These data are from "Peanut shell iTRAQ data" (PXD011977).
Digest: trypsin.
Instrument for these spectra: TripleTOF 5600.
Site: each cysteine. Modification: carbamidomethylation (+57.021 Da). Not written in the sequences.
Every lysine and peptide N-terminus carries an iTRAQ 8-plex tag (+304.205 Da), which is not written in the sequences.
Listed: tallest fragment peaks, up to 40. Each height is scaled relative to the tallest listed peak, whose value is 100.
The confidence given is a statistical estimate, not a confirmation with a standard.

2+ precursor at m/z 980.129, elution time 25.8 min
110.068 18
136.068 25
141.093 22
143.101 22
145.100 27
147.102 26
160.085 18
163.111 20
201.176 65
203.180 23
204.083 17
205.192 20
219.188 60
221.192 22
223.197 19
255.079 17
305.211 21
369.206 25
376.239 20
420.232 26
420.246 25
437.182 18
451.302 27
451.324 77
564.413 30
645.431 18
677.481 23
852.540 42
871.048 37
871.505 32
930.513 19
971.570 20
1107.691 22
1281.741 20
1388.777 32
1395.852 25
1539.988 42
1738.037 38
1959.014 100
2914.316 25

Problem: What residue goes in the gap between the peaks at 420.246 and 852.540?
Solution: The gap is 432.294, which matches lysine (K) with an iTRAQ 8-plex tag, residue mass 432.300.

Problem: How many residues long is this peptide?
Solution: The peptide has 8 residues.

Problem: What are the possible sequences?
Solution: DKPFWIIK (prob. 95%)

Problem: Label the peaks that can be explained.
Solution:
| m/z | ion |
|---|---|
| 420.246 | b1 |
| 451.324 | y1 |
| 564.413 | y2 |
| 677.481 | y3 |
| 852.540 | b2 |
| 1107.691 | y6 |
| 1395.852 | b6 |
| 1539.988 | y7 |

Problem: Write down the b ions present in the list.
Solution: b1, b2 and b6.